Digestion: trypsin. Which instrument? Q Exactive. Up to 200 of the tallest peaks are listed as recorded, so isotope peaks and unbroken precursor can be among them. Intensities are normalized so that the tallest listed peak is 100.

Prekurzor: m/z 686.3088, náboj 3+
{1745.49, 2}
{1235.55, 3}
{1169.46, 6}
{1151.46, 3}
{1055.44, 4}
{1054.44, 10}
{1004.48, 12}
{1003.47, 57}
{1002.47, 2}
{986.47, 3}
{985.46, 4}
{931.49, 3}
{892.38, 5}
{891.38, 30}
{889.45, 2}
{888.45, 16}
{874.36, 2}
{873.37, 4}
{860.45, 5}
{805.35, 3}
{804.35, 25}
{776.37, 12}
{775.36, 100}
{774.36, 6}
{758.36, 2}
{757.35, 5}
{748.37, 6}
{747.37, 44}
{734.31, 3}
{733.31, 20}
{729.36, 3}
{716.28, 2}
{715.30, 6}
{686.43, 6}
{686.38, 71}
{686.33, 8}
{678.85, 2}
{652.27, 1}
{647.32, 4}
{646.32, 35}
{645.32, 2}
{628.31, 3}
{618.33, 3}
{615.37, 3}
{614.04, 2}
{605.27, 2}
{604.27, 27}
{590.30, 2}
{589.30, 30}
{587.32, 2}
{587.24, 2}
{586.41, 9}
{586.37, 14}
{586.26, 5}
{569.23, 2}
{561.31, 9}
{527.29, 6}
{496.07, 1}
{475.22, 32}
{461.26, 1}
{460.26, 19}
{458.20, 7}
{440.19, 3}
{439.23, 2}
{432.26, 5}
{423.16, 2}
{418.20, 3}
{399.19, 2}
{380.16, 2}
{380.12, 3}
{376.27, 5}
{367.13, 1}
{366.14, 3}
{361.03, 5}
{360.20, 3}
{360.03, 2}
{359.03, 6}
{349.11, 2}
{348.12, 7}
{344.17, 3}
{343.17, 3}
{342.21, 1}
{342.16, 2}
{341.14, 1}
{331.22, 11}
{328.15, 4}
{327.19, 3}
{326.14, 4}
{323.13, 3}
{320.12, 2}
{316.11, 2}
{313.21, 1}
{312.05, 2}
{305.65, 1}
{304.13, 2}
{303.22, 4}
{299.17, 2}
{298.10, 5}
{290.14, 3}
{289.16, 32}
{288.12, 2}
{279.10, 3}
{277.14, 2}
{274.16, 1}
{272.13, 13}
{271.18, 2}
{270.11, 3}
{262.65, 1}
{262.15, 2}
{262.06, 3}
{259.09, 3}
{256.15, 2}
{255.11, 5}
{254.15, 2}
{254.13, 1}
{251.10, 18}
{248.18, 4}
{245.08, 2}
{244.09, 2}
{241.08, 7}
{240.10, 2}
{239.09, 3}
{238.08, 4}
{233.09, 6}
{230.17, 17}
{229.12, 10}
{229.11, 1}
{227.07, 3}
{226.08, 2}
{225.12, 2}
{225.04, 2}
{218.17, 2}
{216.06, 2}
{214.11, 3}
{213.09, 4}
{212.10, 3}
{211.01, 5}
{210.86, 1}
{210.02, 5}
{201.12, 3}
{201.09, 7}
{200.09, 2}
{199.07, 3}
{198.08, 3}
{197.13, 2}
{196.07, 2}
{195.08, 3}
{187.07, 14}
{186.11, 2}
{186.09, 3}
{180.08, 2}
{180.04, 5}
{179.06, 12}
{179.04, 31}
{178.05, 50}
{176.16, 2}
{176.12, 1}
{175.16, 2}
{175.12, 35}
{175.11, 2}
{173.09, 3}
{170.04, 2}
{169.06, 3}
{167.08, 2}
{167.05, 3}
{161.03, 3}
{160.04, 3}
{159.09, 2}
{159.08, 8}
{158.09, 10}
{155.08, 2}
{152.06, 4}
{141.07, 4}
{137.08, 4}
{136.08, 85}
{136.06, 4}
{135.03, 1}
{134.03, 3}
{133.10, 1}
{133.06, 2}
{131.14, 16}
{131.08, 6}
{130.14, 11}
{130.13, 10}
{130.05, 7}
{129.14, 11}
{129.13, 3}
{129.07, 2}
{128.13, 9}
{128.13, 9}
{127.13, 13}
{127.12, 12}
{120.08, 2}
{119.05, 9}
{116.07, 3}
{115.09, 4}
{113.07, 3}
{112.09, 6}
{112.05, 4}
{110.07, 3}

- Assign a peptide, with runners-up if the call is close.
  [+229.1629]-TEEGEIDYSAEEGENR (99%)

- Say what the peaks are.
  112.09 is imm. R-NH3, 127.12 is reporter ion, 127.13 is reporter ion, 128.13 is reporter ion, 128.13 is reporter ion, 129.13 is reporter ion, 129.14 is reporter ion, 130.13 is reporter ion, 130.14 is reporter ion, 131.08 is SA-CO internal, 131.14 is reporter ion, 136.08 is imm. Y, 137.08 is imm. Y M+1, 141.07 is SA-H2O internal, 158.09 is y1-NH3+, 159.08 is SA internal, 169.06 is EG-H2O internal, 173.09 is AE-CO internal, 175.12 is y1+, 176.12 is y1+ M+1, 187.07 is EG internal, 201.09 is AE internal, 201.12 is ID-CO internal, 226.08 is EN-H2O internal, 229.11 is y4-H2O++, 229.12 is ID internal, 230.17 is cleaved tag, 233.09 is YS-H2O internal, 241.08 is EE-H2O internal, 244.09 is EN internal, 251.10 is YS internal, 259.09 is EE internal, 270.11 is SAE-H2O internal, 272.13 is y2-NH3+, 279.10 is DY internal, 288.12 is SAE internal, 289.16 is y2+, 298.10 is EEG-H2O internal, 303.22 is a1+, 316.11 is EEG internal, 331.22 is b1+, 418.20 is y3+, 432.26 is a2+, 458.20 is y4-NH3+, 460.26 is b2+, 461.26 is b2+ M+1, 475.22 is y4+, 561.31 is a3+, 586.26 is y5-H2O+, 587.24 is y5-NH3+, 589.30 is b3+, 590.30 is b3+ M+1, 604.27 is y5+, 605.27 is y5+ M+1, 618.33 is a4+, 628.31 is b4-H2O+, 646.32 is b4+, 647.32 is b4+ M+1, 715.30 is y6-H2O+, 716.28 is y6-NH3+, 733.31 is y6+, 734.31 is y6+ M+1, 747.37 is a5+, 748.37 is a5+ M+1, 757.35 is b5-H2O+, 758.36 is b5-H2O+ M+1, 775.36 is b5+, 776.37 is b5+ M+1, 804.35 is y7+, 805.35 is y7+ M+1, 860.45 is a6+, 873.37 is y8-H2O+, 874.36 is y8-H2O+ M+1, 888.45 is b6+, 889.45 is b6+ M+1, 891.38 is y8+, 892.38 is y8+ M+1, 985.46 is b7-H2O+, 986.47 is b7-H2O+ M+1, 1003.47 is b7+, 1004.48 is b7+ M+1, 1054.44 is y9+, 1055.44 is y9+ M+1, 1151.46 is y10-H2O+, 1169.46 is y10+, 1235.55 is b9-H2O+